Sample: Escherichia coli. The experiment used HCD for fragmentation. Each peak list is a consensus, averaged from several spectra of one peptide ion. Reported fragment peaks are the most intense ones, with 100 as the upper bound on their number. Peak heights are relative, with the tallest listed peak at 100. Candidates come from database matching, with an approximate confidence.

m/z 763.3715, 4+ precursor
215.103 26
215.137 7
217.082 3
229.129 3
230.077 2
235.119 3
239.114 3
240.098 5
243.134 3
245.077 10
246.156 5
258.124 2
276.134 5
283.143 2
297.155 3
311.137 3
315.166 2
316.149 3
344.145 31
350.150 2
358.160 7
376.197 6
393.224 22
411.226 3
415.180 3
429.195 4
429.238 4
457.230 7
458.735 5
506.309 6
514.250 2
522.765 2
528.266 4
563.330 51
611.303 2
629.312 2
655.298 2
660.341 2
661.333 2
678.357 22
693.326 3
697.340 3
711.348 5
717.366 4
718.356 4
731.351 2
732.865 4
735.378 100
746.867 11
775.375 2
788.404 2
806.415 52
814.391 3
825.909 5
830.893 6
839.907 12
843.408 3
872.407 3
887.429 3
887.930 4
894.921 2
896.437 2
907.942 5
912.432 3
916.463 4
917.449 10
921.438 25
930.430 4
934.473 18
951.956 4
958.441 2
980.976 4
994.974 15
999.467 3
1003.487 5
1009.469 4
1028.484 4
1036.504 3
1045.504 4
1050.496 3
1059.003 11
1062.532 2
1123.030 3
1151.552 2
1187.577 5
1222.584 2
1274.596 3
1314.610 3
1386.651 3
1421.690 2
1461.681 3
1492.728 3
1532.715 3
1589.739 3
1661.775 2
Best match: VDEIATDVDKTPHAWYFQQAGN[+0.9840]GIFAR
Confidence: 99%
Modified residues: deamidation on N22
Calculated monoisotopic mass: 3049.4570 Da
Share of listed intensity explained: 80%
Bonds covered: 21 of 26
Protein match: Aspartate carbamoyltransferase catalytic subunit (pyrB, P0A786)
Ions assigned: y2 246.156 | y3 393.224 | y4 506.309 | y5 563.330 | y6 678.357 | y7 735.378 | y8 806.415 | y9 934.473 | y10 1062.532 | b2 215.103 | b3 344.145 | b4 457.230 | b5 528.266 | b6 629.312 | b8 843.408 | b9 958.441 | b11 1187.577 | b13 1421.690 | b13 2+ 711.348 | b14 1492.728 | b14 2+ 746.867 | b15 2+ 839.907 | b16 2+ 921.438 | b17 2+ 994.974 | b18 2+ 1059.003 | b19 2+ 1123.030 | y2-NH3 229.129 | y3-NH3 376.197 | y6-NH3 661.333 | y7-NH3 718.356 | y9-NH3 917.449 | y10-NH3 1045.504 | b6-H2O 611.303 | b15-NH3 1661.775 | b16-H2O 2+ 912.432 | b18-NH3 2+ 1050.496 | a3 316.149 | a4 429.238 | a9 930.430 | int(EI-CO) 215.137 | int(TD) 217.082 | int(GN[+0.9840]G) 230.077 | int(PH) 235.119 | int(EI) 243.134 | int(DE) 245.077 | int(AW) 258.124 | int(FQ) 276.134 | int(YF-CO) 283.143 | int(YF) 311.137 | int(WY) 350.150 | int(DEI) 358.160 | int(DEIA) 429.195 | int(PHAWY) 655.298